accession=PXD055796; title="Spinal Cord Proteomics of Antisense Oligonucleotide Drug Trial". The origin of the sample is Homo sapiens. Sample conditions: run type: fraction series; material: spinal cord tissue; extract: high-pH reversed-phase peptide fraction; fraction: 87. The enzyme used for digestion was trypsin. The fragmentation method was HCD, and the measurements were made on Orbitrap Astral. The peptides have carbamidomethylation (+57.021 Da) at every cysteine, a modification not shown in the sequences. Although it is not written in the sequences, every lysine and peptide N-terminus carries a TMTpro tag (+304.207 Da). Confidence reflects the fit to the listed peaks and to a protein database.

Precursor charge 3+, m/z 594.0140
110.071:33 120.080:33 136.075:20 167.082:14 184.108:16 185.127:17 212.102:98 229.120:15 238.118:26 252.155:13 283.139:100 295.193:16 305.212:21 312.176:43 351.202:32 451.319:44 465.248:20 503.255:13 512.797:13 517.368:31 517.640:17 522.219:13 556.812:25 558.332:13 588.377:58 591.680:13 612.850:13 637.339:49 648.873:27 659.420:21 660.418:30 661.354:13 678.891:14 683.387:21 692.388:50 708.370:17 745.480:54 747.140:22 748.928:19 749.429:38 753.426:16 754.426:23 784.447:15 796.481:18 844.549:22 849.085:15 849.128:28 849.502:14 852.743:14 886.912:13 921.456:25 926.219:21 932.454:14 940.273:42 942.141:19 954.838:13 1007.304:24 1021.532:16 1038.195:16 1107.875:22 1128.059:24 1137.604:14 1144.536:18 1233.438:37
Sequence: VLVEVLADPLDHR
Reliability: 0.90
Molecular formula: C74[13C]7H135N19[15N]2O23
Precursor error: -0.8 ppm
Share of listed intensity explained: 16%
Bond coverage: 5 of 12
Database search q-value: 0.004
Protein: Triggering receptor expressed on myeloid cells 2 (TREM2, Q9NZC2)
Protein's organism: Homo sapiens
Labelled peaks: [(312.18, "y2"), (637.34, "y5"), (517.37, "b2"), (745.48, "b4"), (844.55, "b5"), (110.07, "imm(H)"), (305.21, "intact tag")]